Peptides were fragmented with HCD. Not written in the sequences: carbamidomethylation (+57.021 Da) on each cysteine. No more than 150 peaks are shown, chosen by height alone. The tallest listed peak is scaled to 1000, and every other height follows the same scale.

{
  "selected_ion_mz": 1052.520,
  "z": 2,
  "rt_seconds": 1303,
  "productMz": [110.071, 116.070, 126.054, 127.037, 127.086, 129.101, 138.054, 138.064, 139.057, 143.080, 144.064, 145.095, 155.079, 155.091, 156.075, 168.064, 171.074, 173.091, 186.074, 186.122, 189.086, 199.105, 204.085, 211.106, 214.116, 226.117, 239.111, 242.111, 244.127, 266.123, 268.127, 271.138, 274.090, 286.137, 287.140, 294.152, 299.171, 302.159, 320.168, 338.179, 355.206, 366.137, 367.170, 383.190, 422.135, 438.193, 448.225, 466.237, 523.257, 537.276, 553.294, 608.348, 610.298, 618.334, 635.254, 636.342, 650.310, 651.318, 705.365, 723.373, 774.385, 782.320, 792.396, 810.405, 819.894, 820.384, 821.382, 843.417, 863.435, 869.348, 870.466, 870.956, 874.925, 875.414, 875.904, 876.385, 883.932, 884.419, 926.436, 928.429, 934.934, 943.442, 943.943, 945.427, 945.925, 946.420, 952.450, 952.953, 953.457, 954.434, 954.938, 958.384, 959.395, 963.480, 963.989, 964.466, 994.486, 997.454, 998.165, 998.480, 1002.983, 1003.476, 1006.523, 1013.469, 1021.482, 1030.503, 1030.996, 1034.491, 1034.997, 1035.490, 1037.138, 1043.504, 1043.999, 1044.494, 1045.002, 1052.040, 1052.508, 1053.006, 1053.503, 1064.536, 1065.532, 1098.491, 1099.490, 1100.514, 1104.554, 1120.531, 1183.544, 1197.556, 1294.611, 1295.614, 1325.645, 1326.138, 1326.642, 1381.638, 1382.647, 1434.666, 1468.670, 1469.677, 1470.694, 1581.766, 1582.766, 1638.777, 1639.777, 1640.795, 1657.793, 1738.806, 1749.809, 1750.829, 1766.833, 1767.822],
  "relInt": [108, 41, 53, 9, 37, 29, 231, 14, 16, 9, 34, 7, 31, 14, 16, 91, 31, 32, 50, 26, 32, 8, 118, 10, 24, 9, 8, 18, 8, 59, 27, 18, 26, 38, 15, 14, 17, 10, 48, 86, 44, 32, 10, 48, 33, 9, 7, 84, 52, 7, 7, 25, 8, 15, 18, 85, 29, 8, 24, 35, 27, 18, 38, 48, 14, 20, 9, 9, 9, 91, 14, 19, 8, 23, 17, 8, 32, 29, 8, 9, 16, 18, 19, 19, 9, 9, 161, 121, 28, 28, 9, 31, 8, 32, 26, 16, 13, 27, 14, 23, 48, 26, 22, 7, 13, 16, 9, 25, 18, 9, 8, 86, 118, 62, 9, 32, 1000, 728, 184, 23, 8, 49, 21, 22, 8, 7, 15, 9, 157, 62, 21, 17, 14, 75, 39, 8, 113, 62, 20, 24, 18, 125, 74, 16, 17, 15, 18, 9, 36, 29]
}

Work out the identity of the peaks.
110.071  immonium H
239.111  internal TH
266.123  internal HQ
299.171  internal QGL
320.168  b3-H2O
338.179  b3
367.170  internal THQ
448.225  b4-H2O
466.237  b4
523.257  b5
608.348  a6
618.334  b12++
635.254  y5
636.342  b6
705.365  b7-H2O
723.373  b7
782.320  y6
792.396  b8-H2O
810.405  b8
819.894  y15++
869.348  y7
870.466  b16++
874.925  y16-H2O++
875.414  y16-NH3++
883.932  y16++
943.442  y17-H2O++
943.943  y17-H2O++ isotope
952.450  y17++
952.953  y17++ isotope
953.457  y17++ 2nd isotope
963.480  b18++
963.989  b18++ isotope
997.454  y8
1002.983  y18++
1003.476  y18++ isotope
1006.523  b10
1043.504  p-H2O++
1043.999  p-H2O++ isotope
1044.494  p-H2O++ 2nd isotope
1045.002  p-H2O++ 3rd isotope
1052.508  p++
1053.006  p++ isotope
1053.503  p++ 2nd isotope
1098.491  y9
1099.490  y9 isotope
1197.556  y10
1294.611  y11
1295.614  y11 isotope
1381.638  y12
1382.647  y12 isotope
1468.670  y13
1469.677  y13 isotope
1581.766  y14
1582.766  y14 isotope
1638.777  y15
1639.777  y15 isotope
1749.809  y16-NH3
1766.833  y16
1767.822  y16 isotope

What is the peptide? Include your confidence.
VTHQGLSSPVTKSFNRGEC [very strong]

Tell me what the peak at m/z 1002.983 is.
m/z 1002.983 represents y18++, namely the last 18 residues (THQGLSSPVTKSFNRGEC), charge 2+.